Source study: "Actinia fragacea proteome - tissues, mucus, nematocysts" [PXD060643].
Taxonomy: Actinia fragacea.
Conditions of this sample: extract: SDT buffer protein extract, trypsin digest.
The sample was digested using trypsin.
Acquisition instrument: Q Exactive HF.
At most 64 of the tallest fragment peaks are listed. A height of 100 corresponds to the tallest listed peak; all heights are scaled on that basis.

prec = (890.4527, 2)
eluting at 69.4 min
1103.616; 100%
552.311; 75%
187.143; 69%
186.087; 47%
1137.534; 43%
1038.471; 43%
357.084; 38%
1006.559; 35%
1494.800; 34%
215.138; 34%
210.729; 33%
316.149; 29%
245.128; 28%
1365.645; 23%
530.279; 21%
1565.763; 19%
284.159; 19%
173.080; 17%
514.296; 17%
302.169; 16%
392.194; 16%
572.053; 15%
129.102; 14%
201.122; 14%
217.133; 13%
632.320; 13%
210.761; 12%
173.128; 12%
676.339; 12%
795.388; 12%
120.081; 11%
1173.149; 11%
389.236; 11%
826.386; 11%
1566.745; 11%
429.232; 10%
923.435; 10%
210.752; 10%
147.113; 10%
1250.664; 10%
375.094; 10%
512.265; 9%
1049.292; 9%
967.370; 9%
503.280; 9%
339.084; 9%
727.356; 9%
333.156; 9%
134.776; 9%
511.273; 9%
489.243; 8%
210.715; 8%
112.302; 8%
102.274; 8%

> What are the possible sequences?
1. TLSLDIVDQYENLEK, probability 99%

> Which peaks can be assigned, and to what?
a2 at 187.143, y9 at 1137.534, y8 at 1038.471, b2 at 215.138, internal SLD at 316.149, y11 at 1365.645, b5 at 530.279, y13 at 1565.763, b3-H2O at 284.159, b3 at 302.169, y1-H2O at 129.102, y5 at 632.320, y6 at 795.388, y3 at 389.236, internal LSLD at 429.232, y7 at 923.435, y1 at 147.113, b5-H2O at 512.265, y4 at 503.280